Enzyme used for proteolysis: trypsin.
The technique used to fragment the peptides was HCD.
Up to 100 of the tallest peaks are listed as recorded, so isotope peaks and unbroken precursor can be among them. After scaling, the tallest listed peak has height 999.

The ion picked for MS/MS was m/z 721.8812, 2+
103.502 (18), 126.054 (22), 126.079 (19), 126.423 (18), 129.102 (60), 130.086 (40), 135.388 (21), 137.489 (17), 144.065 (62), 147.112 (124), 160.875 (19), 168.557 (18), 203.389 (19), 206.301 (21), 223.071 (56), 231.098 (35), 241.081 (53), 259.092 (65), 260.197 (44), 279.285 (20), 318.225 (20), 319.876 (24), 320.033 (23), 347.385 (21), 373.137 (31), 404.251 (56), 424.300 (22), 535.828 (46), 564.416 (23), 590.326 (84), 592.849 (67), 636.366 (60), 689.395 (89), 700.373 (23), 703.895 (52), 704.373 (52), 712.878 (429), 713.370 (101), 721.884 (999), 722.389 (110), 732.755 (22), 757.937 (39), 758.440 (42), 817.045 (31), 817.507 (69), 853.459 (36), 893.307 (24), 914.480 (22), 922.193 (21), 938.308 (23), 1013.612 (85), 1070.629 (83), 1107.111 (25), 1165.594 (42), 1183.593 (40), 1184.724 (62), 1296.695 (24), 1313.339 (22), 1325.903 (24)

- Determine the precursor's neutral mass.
  1441.748 Da [(m/z − 1.00728) × 2].

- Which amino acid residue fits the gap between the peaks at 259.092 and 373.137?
  Peak-to-peak difference 114.045; matches asparagine (N), residue mass 114.043.

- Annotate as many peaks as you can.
  y1 at 147.112 | y2 at 260.197 | y4 at 404.251 | y5 at 590.326 | y6 at 689.395 | y7 at 817.507 | y9 at 1013.612 | y10 at 1070.629 | y10^2+ at 535.828 | y11^2+ at 592.849 | y12^2+ at 636.366 | b2 at 259.092 | b3 at 373.137 | b8 at 853.459 | b11 at 1183.593 | y1-H2O at 129.102 | y1-NH3 at 130.086 | b2-H2O at 241.081 | a1 at 144.065 | a2 at 231.098 | precursor-H2O^2+ at 712.878 | precursor-NH3^2+ at 713.370 | precursor^2+ at 721.884 | precursor^2+ M+1 at 722.389

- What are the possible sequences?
  [+42.0106]-ESNGPVKVWGSIK 90%

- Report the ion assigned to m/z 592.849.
  The m/z 592.849 peak is y11^2+, meaning the last 11 residues (NGPVKVWGSIK), charge 2+.